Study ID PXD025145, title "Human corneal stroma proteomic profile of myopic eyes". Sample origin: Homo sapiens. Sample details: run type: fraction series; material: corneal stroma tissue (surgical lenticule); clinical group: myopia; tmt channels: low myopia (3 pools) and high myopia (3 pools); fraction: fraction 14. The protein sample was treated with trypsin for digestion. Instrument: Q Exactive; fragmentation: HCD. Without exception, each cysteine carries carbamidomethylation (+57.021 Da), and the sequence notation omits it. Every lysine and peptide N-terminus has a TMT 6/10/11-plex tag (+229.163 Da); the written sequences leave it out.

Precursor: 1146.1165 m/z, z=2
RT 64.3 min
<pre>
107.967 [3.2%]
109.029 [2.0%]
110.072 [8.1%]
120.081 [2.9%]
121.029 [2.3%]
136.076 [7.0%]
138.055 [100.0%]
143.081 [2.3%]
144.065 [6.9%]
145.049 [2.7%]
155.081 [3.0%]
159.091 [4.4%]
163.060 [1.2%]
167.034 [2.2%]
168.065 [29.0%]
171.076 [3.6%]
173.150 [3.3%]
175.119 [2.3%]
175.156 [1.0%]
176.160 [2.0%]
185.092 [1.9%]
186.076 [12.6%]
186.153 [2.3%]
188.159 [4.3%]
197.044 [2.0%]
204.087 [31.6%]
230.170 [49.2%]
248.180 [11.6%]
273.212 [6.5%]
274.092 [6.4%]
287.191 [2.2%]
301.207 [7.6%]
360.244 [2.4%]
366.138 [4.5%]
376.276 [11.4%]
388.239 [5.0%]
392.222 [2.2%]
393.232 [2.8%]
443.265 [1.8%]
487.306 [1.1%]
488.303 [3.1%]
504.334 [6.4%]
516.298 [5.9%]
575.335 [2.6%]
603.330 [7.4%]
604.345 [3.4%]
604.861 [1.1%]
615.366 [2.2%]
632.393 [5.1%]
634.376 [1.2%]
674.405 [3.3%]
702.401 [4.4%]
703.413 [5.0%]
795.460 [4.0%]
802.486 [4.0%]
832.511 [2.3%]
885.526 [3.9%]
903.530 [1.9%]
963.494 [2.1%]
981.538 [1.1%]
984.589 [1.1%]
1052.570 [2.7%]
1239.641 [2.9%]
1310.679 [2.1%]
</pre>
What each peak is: y1 +K = 376.276, y2 +Q = 504.334, y3 +Q = 632.393, y4 +Y = 795.460, y5 +W = 981.538, y6 +A = 1052.570, b1 +A = 301.207, b2 +S = 388.239, b3 +Q = 516.298, b4 +S = 603.330, b5 +V = 702.401, b8 +SSS = 963.494, b10 +YL = 1239.641, b11 +A = 1310.679, y2-NH3 = 487.306, y3-NH3 = 615.366, a1 = 273.212, a2 = 360.244, a3 = 488.303, a4 = 575.335, a5 = 674.405, Imm-Y = 136.076, Imm-W = 159.091, tag ion = 230.170
Peptide: ASQSVSSSYLAWYQQK
Chance of being right: 90%
Chemical formula: C98[13C]8H161N23[15N]2O31
Monoisotopic mass: 2290.1999 Da
Precursor mass error: +8.1 ppm
Share of listed intensity explained: 34%
Precursor neutral mass: 2290.218 Da
Order not fixed by the main ion series: Y9-L10